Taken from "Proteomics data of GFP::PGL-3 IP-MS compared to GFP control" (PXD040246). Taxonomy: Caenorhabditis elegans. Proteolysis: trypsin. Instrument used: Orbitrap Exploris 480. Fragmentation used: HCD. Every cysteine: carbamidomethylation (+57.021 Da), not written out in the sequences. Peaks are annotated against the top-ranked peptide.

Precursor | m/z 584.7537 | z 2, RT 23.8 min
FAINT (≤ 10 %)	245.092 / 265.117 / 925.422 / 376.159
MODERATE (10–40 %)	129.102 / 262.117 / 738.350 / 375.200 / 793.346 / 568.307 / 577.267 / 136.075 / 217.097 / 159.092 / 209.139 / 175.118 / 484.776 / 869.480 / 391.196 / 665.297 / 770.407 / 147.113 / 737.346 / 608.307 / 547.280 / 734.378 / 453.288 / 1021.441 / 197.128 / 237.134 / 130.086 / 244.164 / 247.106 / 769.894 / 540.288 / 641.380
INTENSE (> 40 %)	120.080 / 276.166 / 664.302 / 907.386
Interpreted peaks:
  175.118 y(1)
  276.166 y(2)
  391.196 y(3)
  577.267 y(4)
  664.302 y(5)
  793.346 y(6)
  907.386 y(7)
  1021.441 y(8)
  262.117 b(2)
  376.159 b(3)
  245.092 b(2)-NH3
  120.080 imm(F)
  159.092 imm(W)
Proposed peptide: FNNESWDTR - secure, 99%
Mods: none | Formula: C50H69N15O18 | Bonds covered: 8 of 8 | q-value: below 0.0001 | Observed mass: 1167.493 Da | Order taken from the database: none